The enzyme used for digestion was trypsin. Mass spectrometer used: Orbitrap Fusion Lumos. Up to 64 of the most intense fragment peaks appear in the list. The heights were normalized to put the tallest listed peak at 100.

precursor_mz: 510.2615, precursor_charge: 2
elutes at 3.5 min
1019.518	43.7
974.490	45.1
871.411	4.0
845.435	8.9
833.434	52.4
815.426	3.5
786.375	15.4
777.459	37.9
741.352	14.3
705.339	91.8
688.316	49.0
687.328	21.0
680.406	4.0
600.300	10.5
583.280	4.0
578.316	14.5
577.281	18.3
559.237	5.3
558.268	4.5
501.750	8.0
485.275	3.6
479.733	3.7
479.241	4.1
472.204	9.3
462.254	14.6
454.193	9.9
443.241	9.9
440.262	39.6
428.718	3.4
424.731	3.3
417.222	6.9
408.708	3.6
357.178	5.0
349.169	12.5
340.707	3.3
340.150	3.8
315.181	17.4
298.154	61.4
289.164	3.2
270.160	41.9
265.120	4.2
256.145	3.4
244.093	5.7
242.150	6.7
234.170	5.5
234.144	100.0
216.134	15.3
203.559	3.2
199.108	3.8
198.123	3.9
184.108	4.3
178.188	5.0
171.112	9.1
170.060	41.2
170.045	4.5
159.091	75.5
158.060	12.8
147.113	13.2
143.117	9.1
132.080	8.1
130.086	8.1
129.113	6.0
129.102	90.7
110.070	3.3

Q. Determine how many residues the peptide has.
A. Number of residues: 8.

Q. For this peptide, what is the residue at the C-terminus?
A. Lysine (K)

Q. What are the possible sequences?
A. WKQDLDSK (99%)

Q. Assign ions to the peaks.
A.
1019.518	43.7 precursor+
974.490	45.1 ?
871.411	4.0 ?
845.435	8.9 ?
833.434	52.4 y7+
815.426	3.5 y7-H2O+
786.375	15.4 b6+
777.459	37.9 ?
741.352	14.3 ?
705.339	91.8 y6+
688.316	49.0 y6-NH3+
687.328	21.0 y6-H2O+
680.406	4.0 ?
600.300	10.5 ?
583.280	4.0 ?
578.316	14.5 ?
577.281	18.3 y5+
559.237	5.3 ?
558.268	4.5 b4+
501.750	8.0 precursor-NH3++
485.275	3.6 ?
479.733	3.7 ?
479.241	4.1 ?
472.204	9.3 internal-QDLD
462.254	14.6 y4+
454.193	9.9 ?
443.241	9.9 b3+
440.262	39.6 ?
428.718	3.4 ?
424.731	3.3 ?
417.222	6.9 y7++
408.708	3.6 y7-NH3++
357.178	5.0 internal-QDL
349.169	12.5 y3+
340.707	3.3 ?
340.150	3.8 ?
315.181	17.4 b2+
298.154	61.4 b2-NH3+
289.164	3.2 ?
270.160	41.9 ?
265.120	4.2 ?
256.145	3.4 ?
244.093	5.7 internal-QD
242.150	6.7 ?
234.170	5.5 ?
234.144	100.0 y2+
216.134	15.3 y2-H2O+
203.559	3.2 ?
199.108	3.8 ?
198.123	3.9 ?
184.108	4.3 ?
178.188	5.0 ?
171.112	9.1 ?
170.060	41.2 ?
170.045	4.5 ?
159.091	75.5 imm. W
158.060	12.8 ?
147.113	13.2 y1+
143.117	9.1 ?
132.080	8.1 ?
130.086	8.1 y1-NH3+
129.113	6.0 ?
129.102	90.7 y1-H2O+
110.070	3.3 ?

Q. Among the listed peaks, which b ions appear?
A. b2, b3, b4 and b6.

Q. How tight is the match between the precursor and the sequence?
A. The m/z calculates to 510.2615, so the error is +0.1 ppm.

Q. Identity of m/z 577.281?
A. The ion observed at m/z 577.281 is y5+. It represents the last 5 residues (DLDSK), charge 1+.

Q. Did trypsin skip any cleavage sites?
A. Yes; the enzyme missed 1, after K2.